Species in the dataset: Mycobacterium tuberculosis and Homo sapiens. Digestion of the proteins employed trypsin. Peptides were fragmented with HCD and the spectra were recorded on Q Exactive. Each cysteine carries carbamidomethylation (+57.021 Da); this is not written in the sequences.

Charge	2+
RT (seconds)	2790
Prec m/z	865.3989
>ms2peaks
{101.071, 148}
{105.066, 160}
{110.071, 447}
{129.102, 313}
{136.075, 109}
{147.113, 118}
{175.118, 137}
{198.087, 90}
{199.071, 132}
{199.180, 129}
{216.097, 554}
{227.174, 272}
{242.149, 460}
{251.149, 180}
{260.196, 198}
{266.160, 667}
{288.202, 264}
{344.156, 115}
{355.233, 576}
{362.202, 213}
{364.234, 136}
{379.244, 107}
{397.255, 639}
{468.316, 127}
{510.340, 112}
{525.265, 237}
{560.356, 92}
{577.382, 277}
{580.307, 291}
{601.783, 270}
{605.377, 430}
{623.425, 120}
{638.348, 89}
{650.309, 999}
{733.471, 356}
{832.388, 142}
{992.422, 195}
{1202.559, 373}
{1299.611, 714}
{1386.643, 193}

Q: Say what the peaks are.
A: Imm-Q 101.071, Imm-H 110.071, Imm-Y 136.075, y1 175.118, b2-H2O 198.087, b2-NH3 199.071, b2 216.097, y2 288.202, b3 344.156, y4 580.307, y9++ 601.783, y10++ 650.309, y6 832.388, y7 992.422, y9 1202.559, y10 1299.611, y11 1386.643

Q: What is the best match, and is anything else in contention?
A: SQQSPPLCHDYELR, probability 0.99

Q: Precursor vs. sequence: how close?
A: The m/z should be 865.4018 in theory, so the error is -3.3 ppm.

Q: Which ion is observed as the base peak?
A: The ion y10++ gives the peak at m/z 650.309; it corresponds to the last 10 residues (PPLCHDYELR), charge 2+.